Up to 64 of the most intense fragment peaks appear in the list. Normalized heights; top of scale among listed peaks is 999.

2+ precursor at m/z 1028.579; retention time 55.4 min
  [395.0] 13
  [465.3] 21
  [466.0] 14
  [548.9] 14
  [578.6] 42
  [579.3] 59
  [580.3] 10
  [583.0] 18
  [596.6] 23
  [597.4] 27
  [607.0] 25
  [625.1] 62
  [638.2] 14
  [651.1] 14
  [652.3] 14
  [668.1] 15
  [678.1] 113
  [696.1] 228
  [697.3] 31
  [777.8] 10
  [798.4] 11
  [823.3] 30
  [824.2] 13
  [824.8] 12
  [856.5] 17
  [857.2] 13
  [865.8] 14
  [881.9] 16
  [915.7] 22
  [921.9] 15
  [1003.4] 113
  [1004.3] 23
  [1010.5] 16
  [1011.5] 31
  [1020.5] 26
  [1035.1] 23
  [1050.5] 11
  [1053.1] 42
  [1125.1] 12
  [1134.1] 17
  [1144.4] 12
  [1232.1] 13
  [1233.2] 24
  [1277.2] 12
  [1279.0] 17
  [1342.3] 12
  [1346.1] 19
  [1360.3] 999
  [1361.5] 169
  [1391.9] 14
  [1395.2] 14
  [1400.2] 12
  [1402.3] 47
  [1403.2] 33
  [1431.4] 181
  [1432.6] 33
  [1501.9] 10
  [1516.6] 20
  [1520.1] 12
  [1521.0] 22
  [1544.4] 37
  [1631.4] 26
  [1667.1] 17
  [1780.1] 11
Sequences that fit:
1. VLLVSLAPEMPGAIEFIEK, very high
Mods: none
Calculated monoisotopic mass: 2055.1326 Da
Explained intensity: 67%
Cleavages seen: 5 of 18
From protein: N-acetylglucosamine-6-phosphate deacetylase (Amuc_0948, B2UQP5)
Organism: Akkermansia muciniphila
Measured neutral mass: 2055.143 Da
Order not shown by the fragments: V1-V4, P8-M10, P11-K19
Marked peaks: 1003.4 -> y9+, 1360.3 -> y12+, 1431.4 -> y13+, 1544.4 -> y14+, 1631.4 -> y15+, 625.1 -> b6+, 696.1 -> b7+, 607.0 -> b6-H2O+, 678.1 -> b7-H2O+, 1004.3 -> y9+ isotope, 1361.5 -> y12+ isotope, 1432.6 -> y13+ isotope

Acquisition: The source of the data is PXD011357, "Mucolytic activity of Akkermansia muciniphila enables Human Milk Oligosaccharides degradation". This one is from Akkermansia muciniphila ATCC BAA-835. Sample conditions: strain: Muc T (ATCC BAA-835); material: cells; genotype: wild type; medium: basal medium with 0.5% purified mucin; time: 15 h. Proteolytic enzyme: trypsin. Mass spectrometer: LTQ Orbitrap. Fragmentation method: CID. Fragment m/z values are accurate only to about 0.5.